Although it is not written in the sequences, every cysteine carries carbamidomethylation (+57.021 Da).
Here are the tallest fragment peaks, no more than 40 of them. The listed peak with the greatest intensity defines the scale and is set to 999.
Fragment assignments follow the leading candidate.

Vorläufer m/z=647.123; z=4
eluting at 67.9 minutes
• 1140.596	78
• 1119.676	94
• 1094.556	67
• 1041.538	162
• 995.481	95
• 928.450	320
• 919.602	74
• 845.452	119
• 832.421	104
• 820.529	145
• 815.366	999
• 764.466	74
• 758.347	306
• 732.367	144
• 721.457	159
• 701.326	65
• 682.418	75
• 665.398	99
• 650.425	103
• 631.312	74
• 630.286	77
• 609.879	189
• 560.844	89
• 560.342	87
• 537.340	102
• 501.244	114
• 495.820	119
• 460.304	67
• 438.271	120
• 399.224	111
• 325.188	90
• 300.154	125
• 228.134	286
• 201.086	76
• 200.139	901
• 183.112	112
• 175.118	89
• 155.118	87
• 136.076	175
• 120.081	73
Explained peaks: y1 at 175.118; y3 at 501.244; y4 at 630.286; y5 at 701.326; y6 at 758.347; y7 at 815.366; y8 at 928.450; y9 at 1041.538; y10 at 1140.596; b2 at 228.134; b3 at 325.188; b4 at 438.271; b6 at 665.398; b7 at 764.466; a2 at 200.139; internal AE at 201.086; internal VAE at 300.154; internal VVAE at 399.224; internal PINLV at 537.340; internal PINLVL at 650.425; immonium Y at 136.076
ID: NIPINLVLAVVAEVVLLGGAEYYR [0.99]
Modified residues: none; Elemental formula: C121H197N29O33; Explained intensity: 69%; Measured neutral mass: 2584.463 Da
Probable co-eluting peptide: KAQVEEFYVITWNSPK, charge 3, m/z 647.00; its peaks: y6 at 732.367; b7 at 832.421; y7 at 845.452; b8 at 995.481; b9 at 1094.556

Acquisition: The sample is from Arabidopsis thaliana. Sample conditions: strain: Col-0; genotype: wild type; material: thylakoid grana fraction. Enzyme: trypsin. Instrument and fragmentation method: Q Exactive, HCD.